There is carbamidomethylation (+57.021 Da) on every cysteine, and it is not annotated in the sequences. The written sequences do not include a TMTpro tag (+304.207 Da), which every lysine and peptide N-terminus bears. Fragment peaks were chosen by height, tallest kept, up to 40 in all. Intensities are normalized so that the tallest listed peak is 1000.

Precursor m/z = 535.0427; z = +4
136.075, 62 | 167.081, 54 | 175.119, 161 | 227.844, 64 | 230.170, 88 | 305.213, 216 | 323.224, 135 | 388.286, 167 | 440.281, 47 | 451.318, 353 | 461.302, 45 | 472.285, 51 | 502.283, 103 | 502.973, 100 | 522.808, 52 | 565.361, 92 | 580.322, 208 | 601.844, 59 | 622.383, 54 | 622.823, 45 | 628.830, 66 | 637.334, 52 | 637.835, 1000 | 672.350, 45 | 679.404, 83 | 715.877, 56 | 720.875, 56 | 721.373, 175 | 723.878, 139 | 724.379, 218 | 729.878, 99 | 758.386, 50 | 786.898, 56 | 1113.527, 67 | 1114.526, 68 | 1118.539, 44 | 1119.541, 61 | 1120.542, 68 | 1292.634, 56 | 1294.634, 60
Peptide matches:
1) ITRPGNTDDPSGGNK, probability 99%
Modified residues: only the fixed ones | Chemical formula: C77[13C]14H151N23[15N]4O31 | Calculated mass: 2136.1420 Da | Error: -0.2 ppm | Bonds covered: 8 of 14 | Source protein: Heterogeneous nuclear ribonucleoprotein L-like (HNRNPLL, Q8WVV9) | Protein's organism: Homo sapiens | Measured neutral mass: 2136.142 Da
What each peak is: intact tag (305.213) | y1 (451.318) | b6²⁺ (472.285) | b7²⁺ (522.808) | y2 (565.361) | b8²⁺ (580.322) | y3 (622.383) | b9-H2O²⁺ (628.830) | b9²⁺ (637.835) | y4 (679.404) | b11-H2O²⁺ (720.875) | b11²⁺ (729.878) | b12²⁺ (758.386) | b13²⁺ (786.898)

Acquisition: The sample was taken from Homo sapiens. The study identifies TBK1 phosphorylation targets linked to ALS/FTD by comparing isogenic induced pluripotent stem cell lines with different TBK1 genotypes, both as proliferating stem cells and as induced excitatory neurons. Samples were multiplexed with TMTpro 18-plex labels and analysed by phosphoproteomics normalised to protein abundance. Conditions of this sample: method: TMTpro 18-plex, Orbitrap HCD MS2. Protein digestion was performed with trypsin. Peptides were fragmented with HCD.